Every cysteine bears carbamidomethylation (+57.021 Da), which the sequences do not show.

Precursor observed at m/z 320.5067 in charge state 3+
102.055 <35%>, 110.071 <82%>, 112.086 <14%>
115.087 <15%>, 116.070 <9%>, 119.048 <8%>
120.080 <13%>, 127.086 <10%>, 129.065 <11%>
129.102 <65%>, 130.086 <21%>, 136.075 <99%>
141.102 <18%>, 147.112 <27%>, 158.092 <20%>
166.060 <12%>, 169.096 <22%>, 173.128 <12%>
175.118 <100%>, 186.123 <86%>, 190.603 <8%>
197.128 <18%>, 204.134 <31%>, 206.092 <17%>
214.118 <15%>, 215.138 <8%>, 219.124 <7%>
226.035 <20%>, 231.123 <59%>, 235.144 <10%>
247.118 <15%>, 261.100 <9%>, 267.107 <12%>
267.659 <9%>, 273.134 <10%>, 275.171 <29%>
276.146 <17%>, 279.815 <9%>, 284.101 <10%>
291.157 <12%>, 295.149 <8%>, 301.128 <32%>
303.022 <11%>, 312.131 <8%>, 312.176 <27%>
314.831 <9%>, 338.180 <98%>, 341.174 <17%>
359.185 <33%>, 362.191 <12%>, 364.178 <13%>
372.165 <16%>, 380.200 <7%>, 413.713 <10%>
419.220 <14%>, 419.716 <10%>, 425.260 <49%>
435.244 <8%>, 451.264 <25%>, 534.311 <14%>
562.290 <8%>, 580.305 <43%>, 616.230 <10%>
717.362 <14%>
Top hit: NKHEIYR
Reliability: 0.99
Other contenders: -
Modified residues: none
Chemical formula: C42H66N14O12
Precursor error: -0.2 ppm
Share of listed intensity explained: 41%
Cleavages seen: 5 of 6
From protein: RP21 (DASC09_045360, A0AAV5QR40)
Protein positions: 38-44
Precursor neutral mass: 958.498 Da
Marked peaks: 102.055 -> Imm-E, 110.071 -> Imm-H, 112.086 -> Imm-R-NH3, 136.075 -> Imm-Y, 158.092 -> y1-NH3, 175.118 -> y1, 190.603 -> b3^2, 314.831 -> p-NH3^3, 338.180 -> y2, 359.185 -> y5^2, 362.191 -> b3-H2O, 380.200 -> b3, 451.264 -> y3, 562.290 -> y4-H2O, 580.305 -> y4, 717.362 -> y5

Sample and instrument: The sample was taken from Saccharomycopsis capsularis. The sample: strain: NRRL Y-17639; genotype: wild type; material: cells; medium: YPD agar; time: vegetative growth, 3 days. Digestion protease: trypsin. MS2 spectra: HCD, acquired on Q Exactive.